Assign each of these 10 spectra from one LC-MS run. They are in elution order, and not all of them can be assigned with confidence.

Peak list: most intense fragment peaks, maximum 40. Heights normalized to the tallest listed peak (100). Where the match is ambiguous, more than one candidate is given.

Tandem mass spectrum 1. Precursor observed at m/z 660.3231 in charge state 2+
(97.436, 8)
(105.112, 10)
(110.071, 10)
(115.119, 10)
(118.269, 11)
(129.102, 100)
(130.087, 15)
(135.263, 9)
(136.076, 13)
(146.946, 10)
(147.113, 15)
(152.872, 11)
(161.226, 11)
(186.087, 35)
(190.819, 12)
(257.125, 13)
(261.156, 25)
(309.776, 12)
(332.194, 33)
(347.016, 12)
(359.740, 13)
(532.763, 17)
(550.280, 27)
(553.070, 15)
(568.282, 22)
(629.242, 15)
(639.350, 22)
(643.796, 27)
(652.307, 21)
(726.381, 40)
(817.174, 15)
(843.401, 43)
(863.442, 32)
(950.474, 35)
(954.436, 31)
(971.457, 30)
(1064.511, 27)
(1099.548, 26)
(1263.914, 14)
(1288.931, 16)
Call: GYKQANYYAGGK - high
Formula: C60H86N16O18 | Monoisotopic mass: 1318.6306 Da | Explained intensity: 42%
Peak assignments:
| m/z | ion |
|---|---|
| 129.102 | y1-H2O |
| 843.401 | y8 |
| 332.194 | y4 |
| 954.436 | y9-NH3 |
| 971.457 | y9 |
| 550.280 | y10²⁺ |
| 1099.548 | y10 |
| 261.156 | y3 |
| 147.113 | y1 |
| 130.087 | y1-NH3 |
| 136.076 | imm Y |
Probably co-isolated: NAANSHSSYTLR [z=2] - b2 186.087, b3 257.125, y5 639.350, y6 726.381, y7 863.442, y8 950.474, y9 1064.511

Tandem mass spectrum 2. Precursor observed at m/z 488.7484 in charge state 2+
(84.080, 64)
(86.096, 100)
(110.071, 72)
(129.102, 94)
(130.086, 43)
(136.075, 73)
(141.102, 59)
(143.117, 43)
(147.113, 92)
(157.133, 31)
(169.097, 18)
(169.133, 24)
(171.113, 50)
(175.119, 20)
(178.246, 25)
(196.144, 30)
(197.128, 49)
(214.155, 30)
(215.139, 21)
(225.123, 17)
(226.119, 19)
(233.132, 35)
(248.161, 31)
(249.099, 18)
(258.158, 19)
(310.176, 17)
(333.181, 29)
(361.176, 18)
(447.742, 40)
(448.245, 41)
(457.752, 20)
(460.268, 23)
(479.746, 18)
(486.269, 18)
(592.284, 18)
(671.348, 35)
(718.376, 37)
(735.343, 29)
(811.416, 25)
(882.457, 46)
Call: no reliable match

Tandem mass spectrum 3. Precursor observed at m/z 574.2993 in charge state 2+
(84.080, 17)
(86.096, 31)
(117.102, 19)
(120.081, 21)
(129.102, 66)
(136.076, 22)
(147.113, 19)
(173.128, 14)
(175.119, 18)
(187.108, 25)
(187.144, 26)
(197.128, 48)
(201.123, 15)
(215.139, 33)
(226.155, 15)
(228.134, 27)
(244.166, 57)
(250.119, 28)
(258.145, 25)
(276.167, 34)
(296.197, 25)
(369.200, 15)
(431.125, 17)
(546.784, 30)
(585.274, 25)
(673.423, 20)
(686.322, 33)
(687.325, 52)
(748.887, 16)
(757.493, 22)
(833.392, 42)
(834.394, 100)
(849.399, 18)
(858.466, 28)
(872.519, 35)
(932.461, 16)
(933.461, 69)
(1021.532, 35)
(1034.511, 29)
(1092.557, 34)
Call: no peptide assigned
Part of the spectrum fits: ITVFTSEGHR [z=2] - y1 175.119, b2 215.139, y3 369.200, y5 585.274, y6 686.322, y7 833.392, y8 932.461

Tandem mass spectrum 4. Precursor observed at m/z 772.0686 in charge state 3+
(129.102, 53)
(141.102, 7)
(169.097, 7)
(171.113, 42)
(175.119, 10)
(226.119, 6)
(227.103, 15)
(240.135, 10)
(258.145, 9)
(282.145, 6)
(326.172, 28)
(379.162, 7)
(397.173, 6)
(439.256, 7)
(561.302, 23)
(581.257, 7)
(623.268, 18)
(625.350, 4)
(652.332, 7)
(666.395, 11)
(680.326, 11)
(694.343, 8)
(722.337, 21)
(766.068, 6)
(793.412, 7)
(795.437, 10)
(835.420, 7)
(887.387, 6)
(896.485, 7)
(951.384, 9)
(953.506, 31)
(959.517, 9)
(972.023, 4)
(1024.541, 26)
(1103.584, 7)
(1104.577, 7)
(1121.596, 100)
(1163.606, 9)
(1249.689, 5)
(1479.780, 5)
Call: unidentified

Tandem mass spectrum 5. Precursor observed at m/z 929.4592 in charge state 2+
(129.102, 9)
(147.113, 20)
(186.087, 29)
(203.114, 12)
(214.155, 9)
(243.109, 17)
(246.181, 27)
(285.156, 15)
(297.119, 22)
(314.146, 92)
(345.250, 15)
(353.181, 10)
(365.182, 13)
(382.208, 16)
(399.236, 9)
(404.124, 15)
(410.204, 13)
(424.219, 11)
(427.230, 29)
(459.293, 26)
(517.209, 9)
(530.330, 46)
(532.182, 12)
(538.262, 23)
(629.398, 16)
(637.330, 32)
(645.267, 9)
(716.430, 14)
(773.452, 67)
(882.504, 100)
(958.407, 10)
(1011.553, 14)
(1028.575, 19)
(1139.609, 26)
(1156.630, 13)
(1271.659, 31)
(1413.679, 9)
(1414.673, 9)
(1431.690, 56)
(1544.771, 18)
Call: no reliable match

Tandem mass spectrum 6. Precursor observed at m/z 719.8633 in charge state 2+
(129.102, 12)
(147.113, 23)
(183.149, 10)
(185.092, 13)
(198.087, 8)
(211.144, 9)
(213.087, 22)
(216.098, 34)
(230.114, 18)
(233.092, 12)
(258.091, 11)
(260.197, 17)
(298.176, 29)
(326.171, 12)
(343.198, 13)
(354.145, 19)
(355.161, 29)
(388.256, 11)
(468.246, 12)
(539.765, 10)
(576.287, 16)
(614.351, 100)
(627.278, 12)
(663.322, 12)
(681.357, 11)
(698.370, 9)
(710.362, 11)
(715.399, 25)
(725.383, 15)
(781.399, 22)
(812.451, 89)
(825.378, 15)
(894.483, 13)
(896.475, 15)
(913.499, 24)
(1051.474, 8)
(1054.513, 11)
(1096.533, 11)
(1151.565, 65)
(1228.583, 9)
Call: IPDC[Carbamidomethyl]LYNIM[Oxidation]RK - medium
Peak assignments:
| m/z | ion |
|---|---|
| 298.176 | a3 |
| 147.113 | y1 |
| 663.322 | y10²⁺ |
| 129.102 | y1-H2O |
| 326.171 | b3 |
| 1096.533 | y8-NH3 |
| 183.149 | a2 |
| 211.144 | b2 |
| 1228.583 | y9 |
Probably co-isolated: NTAPC[Carbamidomethyl]IAYVSWR [z=2] - b2 216.098, y5 710.362, y6 781.399, y7 894.483, y8 1054.513, y9 1151.565

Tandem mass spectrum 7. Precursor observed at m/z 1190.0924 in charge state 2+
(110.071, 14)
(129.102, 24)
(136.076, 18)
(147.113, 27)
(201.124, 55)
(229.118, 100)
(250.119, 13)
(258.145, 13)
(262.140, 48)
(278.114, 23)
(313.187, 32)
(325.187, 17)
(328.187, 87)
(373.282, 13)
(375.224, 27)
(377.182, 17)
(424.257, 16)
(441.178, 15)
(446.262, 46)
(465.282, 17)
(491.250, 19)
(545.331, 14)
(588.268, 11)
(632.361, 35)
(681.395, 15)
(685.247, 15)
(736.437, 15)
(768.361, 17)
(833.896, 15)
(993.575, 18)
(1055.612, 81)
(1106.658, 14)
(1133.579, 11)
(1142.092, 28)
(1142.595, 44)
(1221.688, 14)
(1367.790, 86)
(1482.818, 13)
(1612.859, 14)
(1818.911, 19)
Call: none found
Part of the spectrum fits: DIVYNYEDPSKPINVSVAIDK [z=2] - y1 147.113, b2 229.118, y2 262.140, b3 328.187, y3 375.224, y4 446.262, b4 491.250, y5 545.331, y6 632.361, b6 768.361, y10 1055.612, y13 1367.790, y14 1482.818

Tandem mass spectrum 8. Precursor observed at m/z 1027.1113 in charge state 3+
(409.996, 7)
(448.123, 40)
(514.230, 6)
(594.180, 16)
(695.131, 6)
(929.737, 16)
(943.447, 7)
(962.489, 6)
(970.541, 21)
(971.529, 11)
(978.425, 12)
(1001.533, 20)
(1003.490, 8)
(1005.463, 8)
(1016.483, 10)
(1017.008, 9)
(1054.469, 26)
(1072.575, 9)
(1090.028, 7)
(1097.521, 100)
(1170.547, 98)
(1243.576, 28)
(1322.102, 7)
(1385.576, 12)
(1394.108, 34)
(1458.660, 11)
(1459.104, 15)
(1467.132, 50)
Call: no reliable match

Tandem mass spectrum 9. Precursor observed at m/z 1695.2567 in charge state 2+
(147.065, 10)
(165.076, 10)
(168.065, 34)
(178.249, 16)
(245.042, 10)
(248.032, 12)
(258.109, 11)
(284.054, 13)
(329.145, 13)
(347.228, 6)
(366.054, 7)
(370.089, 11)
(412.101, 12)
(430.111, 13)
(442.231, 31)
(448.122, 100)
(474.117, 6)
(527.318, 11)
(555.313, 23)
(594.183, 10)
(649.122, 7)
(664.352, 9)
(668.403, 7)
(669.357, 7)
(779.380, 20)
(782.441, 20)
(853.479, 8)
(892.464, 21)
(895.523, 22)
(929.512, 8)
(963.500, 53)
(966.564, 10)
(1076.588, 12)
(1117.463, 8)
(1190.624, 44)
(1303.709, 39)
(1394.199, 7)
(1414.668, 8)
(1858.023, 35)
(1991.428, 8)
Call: not identified

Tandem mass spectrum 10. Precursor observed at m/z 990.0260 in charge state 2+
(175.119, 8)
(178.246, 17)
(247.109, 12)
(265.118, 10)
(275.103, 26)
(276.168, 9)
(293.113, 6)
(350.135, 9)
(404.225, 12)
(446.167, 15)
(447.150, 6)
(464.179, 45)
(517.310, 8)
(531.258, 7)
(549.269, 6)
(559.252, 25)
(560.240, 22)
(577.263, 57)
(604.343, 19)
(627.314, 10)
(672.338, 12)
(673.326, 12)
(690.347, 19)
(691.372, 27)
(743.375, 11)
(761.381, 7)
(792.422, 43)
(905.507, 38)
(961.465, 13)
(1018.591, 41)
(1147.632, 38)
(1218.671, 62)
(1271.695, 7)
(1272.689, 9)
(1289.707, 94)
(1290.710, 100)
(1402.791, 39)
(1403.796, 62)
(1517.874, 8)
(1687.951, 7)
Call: not identified

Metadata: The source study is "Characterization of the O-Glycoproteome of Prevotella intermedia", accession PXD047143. Organism of origin: Prevotella intermedia ATCC 25611 = DSM 20706. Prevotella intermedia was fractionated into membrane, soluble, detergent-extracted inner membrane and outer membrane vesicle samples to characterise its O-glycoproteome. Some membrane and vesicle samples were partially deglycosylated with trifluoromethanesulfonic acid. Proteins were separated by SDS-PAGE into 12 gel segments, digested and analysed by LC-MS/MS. Experimental condition: strain: ATCC 25611. The peptides come from proteins digested with trypsin. Instrument: Orbitrap Fusion Lumos.